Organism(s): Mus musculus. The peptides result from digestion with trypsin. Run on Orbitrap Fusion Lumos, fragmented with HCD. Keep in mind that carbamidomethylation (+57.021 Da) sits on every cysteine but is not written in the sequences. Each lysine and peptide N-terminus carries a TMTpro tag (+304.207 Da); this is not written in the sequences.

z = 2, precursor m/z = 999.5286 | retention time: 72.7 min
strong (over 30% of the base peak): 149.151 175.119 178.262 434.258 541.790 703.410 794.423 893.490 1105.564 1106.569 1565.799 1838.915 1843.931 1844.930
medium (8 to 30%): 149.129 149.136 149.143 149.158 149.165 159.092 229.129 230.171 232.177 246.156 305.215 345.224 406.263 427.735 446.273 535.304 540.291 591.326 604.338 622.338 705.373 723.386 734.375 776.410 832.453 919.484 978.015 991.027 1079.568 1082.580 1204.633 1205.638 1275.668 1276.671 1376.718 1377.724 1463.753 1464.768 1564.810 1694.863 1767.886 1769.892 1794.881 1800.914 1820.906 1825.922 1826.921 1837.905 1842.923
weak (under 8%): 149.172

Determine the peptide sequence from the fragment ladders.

The neutral mass calculated from the precursor m/z 999.5286 and charge 2+ is 1997.043 Da.

y-ion ladder, read starting at the C-terminus, from H2O plus a proton (19.018):
y1 175.119: +156.101 = R
y2 246.156: +71.037 = A
y3 345.224: +99.068 = V
y4 446.273: +101.049 = T
y6 604.338: +158.065 = a gap that may be A + S, or G + T (this step gives no order)
y7 703.410: +99.072 = V
y8 832.453: +129.043 = E
y9 919.484: +87.031 = S
y10 1105.564: +186.080 = W
y11 1204.633: +99.069 = V
y12 1275.668: +71.035 = A
y13 1376.718: +101.050 = T
y14 1463.753: +87.035 = S
y15 1564.810: +101.057 = T
From the last y ion to the whole peptide (MH+): 433.24 = E with the terminal +304.21

Series: b; read from: N-terminus; start: a proton (1.007):
b1 434.258: +433.251 = E with the terminal +304.21
b2 535.304: +101.046 = T
b3 622.338: +87.034 = S
b4 723.386: +101.048 = T
b5 794.423: +71.037 = A
b6 893.490: +99.067 = V
b7 1079.568: +186.078 = W

Result: ETSTAVWSEV{158.065}TVAR, incomplete where a mass is shown.

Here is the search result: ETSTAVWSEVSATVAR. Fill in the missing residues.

The gap of 158.065 is SA, calculated 158.069.
The whole peptide comes to 1997.039 Da, against 1997.043 measured.

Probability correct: 99%
Explained peaks: [(159.092, "Imm-W"), (175.119, "y1"), (229.129, "y2-NH3"), (246.156, "y2"), (305.215, "whole tag"), (345.224, "y3"), (406.263, "a1"), (434.258, "b1"), (446.273, "y4"), (535.304, "b2"), (604.338, "y6"), (622.338, "b3"), (703.410, "y7"), (705.373, "b4-H2O"), (723.386, "b4"), (776.410, "b5-H2O"), (794.423, "b5"), (832.453, "y8"), (893.490, "b6"), (919.484, "y9"), (1079.568, "b7"), (1105.564, "y10"), (1106.569, "y10 isotope"), (1204.633, "y11"), (1205.638, "y11 isotope"), (1275.668, "y12"), (1376.718, "y13"), (1463.753, "y14"), (1564.810, "y15")]